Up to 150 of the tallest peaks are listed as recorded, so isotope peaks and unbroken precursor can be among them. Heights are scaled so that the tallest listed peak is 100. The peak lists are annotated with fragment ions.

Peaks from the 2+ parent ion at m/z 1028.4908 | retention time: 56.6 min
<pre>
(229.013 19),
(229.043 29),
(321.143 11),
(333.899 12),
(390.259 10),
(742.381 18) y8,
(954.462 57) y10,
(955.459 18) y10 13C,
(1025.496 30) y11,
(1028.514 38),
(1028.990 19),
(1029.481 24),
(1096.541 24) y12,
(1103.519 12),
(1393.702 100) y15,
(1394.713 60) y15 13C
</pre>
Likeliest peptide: LSGSC[Carbamidomethyl]SAPSLAAPDGSAPSAPR (prob. 0.60)

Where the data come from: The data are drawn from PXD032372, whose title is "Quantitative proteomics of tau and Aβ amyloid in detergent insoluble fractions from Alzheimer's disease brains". The sample was obtained from Homo sapiens. Recorded for this sample: material: frontal cortex; clinical group: Alzheimer's disease. Peptides were produced with trypsin as the protease. Acquisition details: instrument Orbitrap Eclipse, fragmentation HCD.